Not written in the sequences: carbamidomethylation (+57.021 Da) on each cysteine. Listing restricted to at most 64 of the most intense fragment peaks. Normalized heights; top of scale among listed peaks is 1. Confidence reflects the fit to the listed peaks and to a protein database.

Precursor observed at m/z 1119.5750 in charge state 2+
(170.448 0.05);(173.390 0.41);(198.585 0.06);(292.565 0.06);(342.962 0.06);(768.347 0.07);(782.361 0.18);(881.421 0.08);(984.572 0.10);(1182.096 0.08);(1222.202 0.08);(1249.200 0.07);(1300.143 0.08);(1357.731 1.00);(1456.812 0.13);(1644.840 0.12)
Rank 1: VAIYM[Oxidation]GMVPEFPIALLACAR
Assignment confidence: possible
Precursor neutral mass: 2237.135 Da
Assignments: 1357.731 y_12+, 782.361 b_7+, 1456.812 y_13+, 1644.840 y_15+, 984.572 y_9+, 881.421 b_8+

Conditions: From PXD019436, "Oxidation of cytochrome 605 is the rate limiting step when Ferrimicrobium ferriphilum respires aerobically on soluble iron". Taxon: Ferrimicrobium acidiphilum DSM 19497. Recorded for this sample: run type: fraction series; strain: DSM 19497; material: cells; fraction: basic reverse phase fraction 06. The peptides come from proteins digested with trypsin. The mass spectrometer used was Orbitrap Fusion, with HCD as the fragmentation method.